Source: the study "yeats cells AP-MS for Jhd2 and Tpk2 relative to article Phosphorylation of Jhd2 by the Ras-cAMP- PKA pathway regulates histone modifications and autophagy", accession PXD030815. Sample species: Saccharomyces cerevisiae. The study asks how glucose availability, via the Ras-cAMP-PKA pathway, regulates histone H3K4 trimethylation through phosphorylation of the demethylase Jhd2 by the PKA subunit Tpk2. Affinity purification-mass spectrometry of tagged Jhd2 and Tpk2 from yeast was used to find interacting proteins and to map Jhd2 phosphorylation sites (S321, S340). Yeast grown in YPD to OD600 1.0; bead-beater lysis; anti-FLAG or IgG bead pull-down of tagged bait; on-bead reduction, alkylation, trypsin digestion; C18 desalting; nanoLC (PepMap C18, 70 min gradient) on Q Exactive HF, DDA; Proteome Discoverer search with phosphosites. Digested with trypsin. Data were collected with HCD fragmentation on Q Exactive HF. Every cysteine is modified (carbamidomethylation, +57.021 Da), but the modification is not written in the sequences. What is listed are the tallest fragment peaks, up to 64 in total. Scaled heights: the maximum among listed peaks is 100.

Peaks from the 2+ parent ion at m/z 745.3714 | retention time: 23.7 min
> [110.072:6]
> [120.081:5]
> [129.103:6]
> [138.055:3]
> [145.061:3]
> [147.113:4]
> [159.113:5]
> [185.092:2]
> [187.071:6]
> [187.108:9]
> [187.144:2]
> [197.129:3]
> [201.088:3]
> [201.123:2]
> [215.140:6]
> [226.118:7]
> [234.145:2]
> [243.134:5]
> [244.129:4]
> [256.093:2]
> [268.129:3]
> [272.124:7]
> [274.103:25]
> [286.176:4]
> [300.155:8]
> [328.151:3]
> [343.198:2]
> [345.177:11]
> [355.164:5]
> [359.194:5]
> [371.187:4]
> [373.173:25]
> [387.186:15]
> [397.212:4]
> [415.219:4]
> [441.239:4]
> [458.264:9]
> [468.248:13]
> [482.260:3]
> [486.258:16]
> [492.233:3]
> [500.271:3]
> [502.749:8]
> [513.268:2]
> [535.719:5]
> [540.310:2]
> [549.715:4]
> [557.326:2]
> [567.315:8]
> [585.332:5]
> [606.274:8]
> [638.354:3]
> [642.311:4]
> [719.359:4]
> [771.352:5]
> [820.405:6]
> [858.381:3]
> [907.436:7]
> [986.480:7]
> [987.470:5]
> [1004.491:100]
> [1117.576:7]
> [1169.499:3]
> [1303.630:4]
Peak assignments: 147.113 [y1 +K] | 234.145 [y2 +S] | 492.233 [y4 +EE] | 606.274 [y5 +N] | 719.359 [y6 +L] | 820.405 [y7 +T] | 907.436 [y8 +S] | 1004.491 [y9 +P] | 502.749 [y9^2] | 1117.576 [y10 +I] | 1303.630 [y12 +GE] | 187.108 [b2 +VS] | 244.129 [b3 +G] | 373.173 [b4 +E] | 486.258 [b5 +I] | 129.103 [y1-18] | 345.177 [y3-18] | 986.480 [y9-18] | 987.470 [y9-17] | 226.118 [b3-18] | 355.164 [b4-18] | 468.248 [b5-18] | 159.113 [a2] | 458.264 [a5] | 145.061 [internal SG] | 185.092 [internal PS] | 187.071 [internal GE] | 187.144 [internal TL-28] | 197.129 [internal TL-18] | 215.140 [internal TL] | 243.134 [internal EI] | 256.093 [internal SGE-18] | 274.103 [internal SGE] | 300.155 [internal GEI] | 387.186 [internal SGEI] | 397.212 [internal GEIP] | 513.268 [internal PSTLN] | 642.311 [internal PSTLNE]
Best hit: VSGEIPSTLNEESK
Confidence: very high, 99%
PTMs: none
Formula: C62H104N16O26
Error: -1.7 ppm
Species: Saccharomyces cerevisiae
Specificity: one end was not made by the enzyme